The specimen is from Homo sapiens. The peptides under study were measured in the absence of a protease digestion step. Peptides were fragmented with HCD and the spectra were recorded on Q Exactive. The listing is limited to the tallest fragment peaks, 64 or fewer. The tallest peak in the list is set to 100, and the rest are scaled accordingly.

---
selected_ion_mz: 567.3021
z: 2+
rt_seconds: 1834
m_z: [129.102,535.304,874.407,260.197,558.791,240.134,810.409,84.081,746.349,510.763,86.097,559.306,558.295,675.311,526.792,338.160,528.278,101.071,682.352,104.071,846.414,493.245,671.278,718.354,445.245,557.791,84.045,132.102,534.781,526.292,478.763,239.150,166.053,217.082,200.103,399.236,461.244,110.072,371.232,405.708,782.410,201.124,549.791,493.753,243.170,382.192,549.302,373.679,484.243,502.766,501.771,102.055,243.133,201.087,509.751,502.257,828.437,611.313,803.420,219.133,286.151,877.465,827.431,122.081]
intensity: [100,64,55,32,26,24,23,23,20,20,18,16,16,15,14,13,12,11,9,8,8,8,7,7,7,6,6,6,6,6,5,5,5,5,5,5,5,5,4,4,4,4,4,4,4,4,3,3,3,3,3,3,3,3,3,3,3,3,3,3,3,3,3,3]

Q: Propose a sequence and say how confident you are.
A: REIEM[+15.9949]AQKL (very high)

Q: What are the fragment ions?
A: 535.304 (parent-CH4SO++) | 874.407 (b_7) | 260.197 (y_2) | 558.791 (parent-NH3++) | 810.409 (b_7-CH4SO) | 84.081 (imm. K-NH3) | 746.349 (b_6) | 86.097 (imm. L/I) | 558.295 (parent-H2O++) | 675.311 (b_5) | 338.160 (b_5++) | 528.278 (b_4) | 101.071 (imm. Q) | 682.352 (b_6-CH4SO) | 846.414 (a_7) | 493.245 (b_8-NH3++) | 718.354 (a_6) | 84.045 (imm. E-H2O) | 132.102 (y_1) | 399.236 (b_3) | 371.232 (y_3-NH3) | 243.170 (y_2-NH3) | 373.679 (b_6++) | 102.055 (imm. E) | 611.313 (b_5-CH4SO) | 286.151 (b_2)

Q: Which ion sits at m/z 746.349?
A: mz=746.349; ion=b_6; description=the first 6 residues (REIEMA), charge 1+

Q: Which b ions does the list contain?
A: b2, b3, b4, b5, b6 and b7.

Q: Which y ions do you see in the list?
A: y1 and y2.